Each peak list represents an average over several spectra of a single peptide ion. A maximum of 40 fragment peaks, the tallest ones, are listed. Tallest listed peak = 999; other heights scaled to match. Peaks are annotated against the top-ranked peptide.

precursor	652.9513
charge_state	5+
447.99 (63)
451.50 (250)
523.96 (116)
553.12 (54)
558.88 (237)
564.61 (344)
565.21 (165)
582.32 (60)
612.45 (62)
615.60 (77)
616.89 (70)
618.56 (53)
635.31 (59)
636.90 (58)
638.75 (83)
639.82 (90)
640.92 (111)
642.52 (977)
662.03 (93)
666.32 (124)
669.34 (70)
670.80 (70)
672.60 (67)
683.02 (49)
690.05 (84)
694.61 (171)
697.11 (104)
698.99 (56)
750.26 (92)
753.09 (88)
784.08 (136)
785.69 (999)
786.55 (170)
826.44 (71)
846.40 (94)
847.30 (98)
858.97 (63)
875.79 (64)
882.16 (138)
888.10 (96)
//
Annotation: 451.50 = y1+ | 582.32 = y2+ | 669.34 = y3+ | 697.11 = y9++ | 846.40 = y12++ | 882.16 = y13++ | 750.26 = b10++ | 785.69 = b11++
Best hit: [+304.2054]-VLDFILGWHLAPTTYGDYPQSMK[+304.2054] (0.90)
PTMs: an iTRAQ 8-plex tag on the N-terminus and an iTRAQ 8-plex tag on K23
Formula: C139[13C]14H230N34[15N]2O40S
Monoisotopic mass: 3259.7201 Da
Matched intensity: 30%
Bonds covered: 6 of 22
Protein: Beta-D-glucopyranosyl abscisate beta-glucosidase (BGLU18, Q9SE50)
Organism: Arabidopsis thaliana

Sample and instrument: The analysed material came from Arabidopsis thaliana. Frag. method: CID. Expect fragment mass errors of up to 0.5 m/z.